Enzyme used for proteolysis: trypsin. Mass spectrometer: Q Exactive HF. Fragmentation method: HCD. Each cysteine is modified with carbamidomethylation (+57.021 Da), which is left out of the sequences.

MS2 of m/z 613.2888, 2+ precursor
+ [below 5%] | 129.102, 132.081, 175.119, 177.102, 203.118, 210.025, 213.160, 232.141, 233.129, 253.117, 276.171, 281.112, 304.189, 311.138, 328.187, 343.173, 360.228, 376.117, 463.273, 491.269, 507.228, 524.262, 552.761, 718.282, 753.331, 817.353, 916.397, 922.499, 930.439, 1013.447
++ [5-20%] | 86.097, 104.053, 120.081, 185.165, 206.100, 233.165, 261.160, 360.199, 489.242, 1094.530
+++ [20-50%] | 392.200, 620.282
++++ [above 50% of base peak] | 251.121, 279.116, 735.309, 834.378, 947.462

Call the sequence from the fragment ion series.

A precursor at m/z 613.2888 with charge 2+ means a neutral mass of 1224.563 Da.

Reading the y ions from the C-terminus, with water plus a proton (19.018) as the start:
y1 175.119: +156.101 = R
y2 232.141: +57.022 = G
y3 360.199: +128.058 = Q
y4 489.242: +129.043 = E
y5 620.282: +131.040 = M
y6 735.309: +115.027 = D
y7 834.378: +99.069 = V
y8 947.462: +113.084 = L/I
y9 1094.530: +147.068 = F
Subtract the last y ion from the whole peptide (MH+): 131.04 = M

Series: b; read from: N-terminus; start: a proton (1.007):
b2 279.116: +278.109 = a gap that fits D + Y, or F + M (order open)
b3 392.200: +113.084 = L/I
b4 491.269: +99.069 = V

Peptide matched to the spectrum: MFLVDMEQGR, computed mass 1224.563 Da. These steps cannot tell L from I.

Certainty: 99%
Peaks accounted for:
imm. L/I 86.097
imm. M 104.053
imm. F 120.081
y1 175.119
internal LV-CO 185.165
internal LV 213.160
y2 232.141
internal FL-CO 233.165
a2 251.121
internal FL 261.160
b2 279.116
internal LVD 328.187
y3-NH3 343.173
y3 360.199
internal FLV 360.228
internal DME 376.117
b3 392.200
a4 463.273
y4 489.242
b4 491.269
y5 620.282
y6-NH3 718.282
y6 735.309
y7-NH3 817.353
y7 834.378
y8-NH3 930.439
y8 947.462
y9 1094.530